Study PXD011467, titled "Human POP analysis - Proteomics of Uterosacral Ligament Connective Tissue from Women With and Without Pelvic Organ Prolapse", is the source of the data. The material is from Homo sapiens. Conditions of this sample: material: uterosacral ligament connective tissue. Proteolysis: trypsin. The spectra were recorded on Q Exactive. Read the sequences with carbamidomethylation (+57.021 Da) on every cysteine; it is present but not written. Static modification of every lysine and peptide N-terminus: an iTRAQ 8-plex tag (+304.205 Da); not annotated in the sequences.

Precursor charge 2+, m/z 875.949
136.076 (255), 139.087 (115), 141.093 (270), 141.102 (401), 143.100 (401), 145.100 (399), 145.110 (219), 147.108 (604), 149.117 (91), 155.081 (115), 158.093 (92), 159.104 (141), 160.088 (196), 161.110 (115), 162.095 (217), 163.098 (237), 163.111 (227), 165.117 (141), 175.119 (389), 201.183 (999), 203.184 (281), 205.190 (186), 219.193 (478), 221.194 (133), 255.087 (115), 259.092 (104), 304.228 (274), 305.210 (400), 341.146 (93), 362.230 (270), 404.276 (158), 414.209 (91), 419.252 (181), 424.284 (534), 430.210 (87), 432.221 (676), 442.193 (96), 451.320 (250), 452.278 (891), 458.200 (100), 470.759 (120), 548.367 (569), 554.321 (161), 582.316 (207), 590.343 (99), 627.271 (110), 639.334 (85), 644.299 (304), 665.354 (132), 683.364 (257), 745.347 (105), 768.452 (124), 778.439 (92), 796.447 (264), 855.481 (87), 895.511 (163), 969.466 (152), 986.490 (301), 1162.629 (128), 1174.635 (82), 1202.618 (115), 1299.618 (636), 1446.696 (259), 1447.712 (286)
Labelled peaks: y1 at 175.119, y3 at 432.221, y5 at 644.299, y6 at 745.347, y8 at 986.490, y11 at 1299.618, b1 at 452.278, y1-NH3 at 158.093, y3-H2O at 414.209, y5-NH3 at 627.271, y8-NH3 at 969.466, a1 at 424.284, internal PDQ at 341.146, internal PTDQ at 442.193
Match: FPTDQLTPDQER (99%)
Modified residues: only the fixed ones
Formula: C69[13C]7H119N20[15N]O26
Explained intensity: 28%
Cleavages seen: 6 of 11
Protein: Myeloperoxidase (MPO, P05164)
Position in protein: 237-248
Taxon: Homo sapiens
Observed mass: 1749.883 Da
Residues the ladder does not order: P2-D4, Q5-L6, P8-D9, Q10-E11
Another precursor seems to contribute: GGYTLVSGYPK (2+, m/z 875.50): b2 at 419.252, y1 at 451.320, y2 at 548.367, b3 at 582.316, b4 at 683.364, y4 at 768.452, b5 at 796.447